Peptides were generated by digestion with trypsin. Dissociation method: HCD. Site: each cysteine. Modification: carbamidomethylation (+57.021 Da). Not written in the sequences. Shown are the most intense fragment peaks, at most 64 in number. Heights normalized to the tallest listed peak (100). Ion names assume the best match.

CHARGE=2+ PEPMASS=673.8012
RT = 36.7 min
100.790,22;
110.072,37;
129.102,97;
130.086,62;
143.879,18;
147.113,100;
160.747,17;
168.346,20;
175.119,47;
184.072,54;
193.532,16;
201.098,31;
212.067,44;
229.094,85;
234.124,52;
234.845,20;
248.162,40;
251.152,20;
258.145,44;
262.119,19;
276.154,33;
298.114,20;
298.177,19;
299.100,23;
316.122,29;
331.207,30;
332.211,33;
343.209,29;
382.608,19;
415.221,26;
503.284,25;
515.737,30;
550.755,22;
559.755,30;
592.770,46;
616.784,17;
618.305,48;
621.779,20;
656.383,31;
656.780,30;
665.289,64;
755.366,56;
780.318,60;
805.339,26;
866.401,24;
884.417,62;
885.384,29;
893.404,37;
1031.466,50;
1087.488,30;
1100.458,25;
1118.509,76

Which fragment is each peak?
147.113 y1 +K | 276.154 y2 +E | 503.284 y4 +NL | 618.305 y5 +D | 755.366 y6 +H | 884.417 y7 +E | 1031.466 y8 +F | 1118.509 y9 +S | 559.755 y9^2+ | 616.784 y10^2+ +N | 229.094 b2 +NN | 316.122 b3 +S | 129.102 y1-H2O | 130.086 y1-NH3 | 258.145 y2-H2O | 866.401 y7-H2O | 550.755 y9-H2O^2+ | 212.067 b2-NH3 | 298.114 b3-H2O | 299.100 b3-NH3 | 201.098 a2 | 665.289 precursor-NH3^2+ | 110.072 immonium H

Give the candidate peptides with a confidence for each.
NNSFEHDNLEK (0.99)

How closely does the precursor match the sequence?
The calculated value is m/z 673.8022, and the resulting error is -1.5 ppm.

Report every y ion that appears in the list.
y1, y2, y4, y5, y6, y7, y8, y9 and y10.

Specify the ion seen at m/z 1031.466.
The signal at m/z 1031.466 is annotated y8: the last 8 residues (FEHDNLEK), charge 1+.